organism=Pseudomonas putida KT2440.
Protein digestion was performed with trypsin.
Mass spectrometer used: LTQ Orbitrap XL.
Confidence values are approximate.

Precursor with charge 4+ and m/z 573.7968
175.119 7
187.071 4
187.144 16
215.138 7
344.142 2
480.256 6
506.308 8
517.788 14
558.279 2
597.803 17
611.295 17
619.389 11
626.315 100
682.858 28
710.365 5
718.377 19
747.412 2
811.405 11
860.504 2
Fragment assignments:
- 175.119: y1
- 187.071: int(GE)
- 187.144: a2
- 215.138: b2
- 344.142: int(VED)
- 517.788: y9^2+
- 558.279: b5
- 597.803: y10^2+
- 626.315: y11^2+
- 682.858: y12^2+
- 710.365: b7-H2O
- 718.377: y13^2+
- 811.405: y15^2+
Potential peptides:
1. TLVEDIGEALGC(+57.02)GAYVAELRR (very likely)
Chemical formula: C98H162N28O33S
Calculated mass: 2291.1580 Da
Precursor error: +0.0 ppm
Backbone bonds with an ion: 9 of 20
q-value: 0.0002
Protein match: tRNA pseudouridine synthase B (truB, A5W985)
Looks chimeric with: HGVVLIFDEVMTGFR (3+), giving y4 480.256, b5 506.308, y5 611.295, b6 619.389